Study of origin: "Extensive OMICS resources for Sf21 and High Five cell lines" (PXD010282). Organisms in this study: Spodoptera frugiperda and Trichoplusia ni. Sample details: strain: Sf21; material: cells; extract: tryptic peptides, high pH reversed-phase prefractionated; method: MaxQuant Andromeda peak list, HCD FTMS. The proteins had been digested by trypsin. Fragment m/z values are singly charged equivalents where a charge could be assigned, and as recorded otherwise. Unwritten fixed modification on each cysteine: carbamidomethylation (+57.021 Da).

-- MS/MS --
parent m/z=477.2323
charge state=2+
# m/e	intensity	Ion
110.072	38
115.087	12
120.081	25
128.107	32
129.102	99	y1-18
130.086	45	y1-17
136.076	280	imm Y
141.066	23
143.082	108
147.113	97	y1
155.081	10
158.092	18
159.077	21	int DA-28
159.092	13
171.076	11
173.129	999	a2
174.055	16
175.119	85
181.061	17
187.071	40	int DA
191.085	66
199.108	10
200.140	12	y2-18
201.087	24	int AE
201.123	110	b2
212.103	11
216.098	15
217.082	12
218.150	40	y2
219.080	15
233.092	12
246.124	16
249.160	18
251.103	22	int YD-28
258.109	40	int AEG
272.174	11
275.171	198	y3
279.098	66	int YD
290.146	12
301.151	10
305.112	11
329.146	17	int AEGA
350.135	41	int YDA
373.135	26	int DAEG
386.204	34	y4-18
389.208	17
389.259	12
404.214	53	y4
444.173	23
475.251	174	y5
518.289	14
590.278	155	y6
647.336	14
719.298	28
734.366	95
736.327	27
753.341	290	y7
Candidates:
- SLYDAEGAK 99%
Molecular formula: C41H64N10O16; Theoretical neutral mass: 952.4502 Da; Intensity explained: 77%; Cleavages seen: 7 of 8; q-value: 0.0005; Measured neutral mass: 952.450 Da; Stretches of unproven order: S1-L2